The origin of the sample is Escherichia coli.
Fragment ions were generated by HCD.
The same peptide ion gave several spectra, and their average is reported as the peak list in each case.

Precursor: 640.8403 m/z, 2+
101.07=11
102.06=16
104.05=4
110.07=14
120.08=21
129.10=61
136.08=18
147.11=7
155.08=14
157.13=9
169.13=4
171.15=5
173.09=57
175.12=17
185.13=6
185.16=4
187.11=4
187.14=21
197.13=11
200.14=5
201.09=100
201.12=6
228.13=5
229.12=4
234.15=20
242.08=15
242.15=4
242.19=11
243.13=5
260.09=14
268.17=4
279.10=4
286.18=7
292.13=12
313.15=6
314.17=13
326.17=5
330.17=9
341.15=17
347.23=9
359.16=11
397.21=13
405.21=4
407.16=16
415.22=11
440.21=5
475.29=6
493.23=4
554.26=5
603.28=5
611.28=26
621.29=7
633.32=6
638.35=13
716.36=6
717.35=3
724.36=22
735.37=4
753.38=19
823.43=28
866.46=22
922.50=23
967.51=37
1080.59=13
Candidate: AEITLDYQLKS
Reliability: 0.99
Elemental formula: C57H93N13O20
Intensity explained: 53%
From protein: Peroxiredoxin OsmC (osmC, P0C0L2)
Position in protein: 133-143
What each peak is: 101.07 (immonium Q); 102.06 (immonium E); 136.08 (immonium Y); 173.09 (a2); 201.09 (b2); 201.12 (int(LD-28)); 229.12 (int(LD)); 234.15 (y2); 242.15 (int(QL)); 242.19 (int(LK)); 243.13 (int(EI)); 279.10 (int(DY)); 286.18 (a3); 292.13 (int(YQ)); 314.17 (b3); 330.17 (int(TLD)); 347.23 (y3); 397.21 (b4-18); 405.21 (int(YQL)); 407.16 (int(DYQ)); 415.22 (b4); 475.29 (y4); 493.23 (int(TLDY)); 638.35 (y5); 735.37 (y6-18); 753.38 (y6); 866.46 (y7); 967.51 (y8); 1080.59 (y9)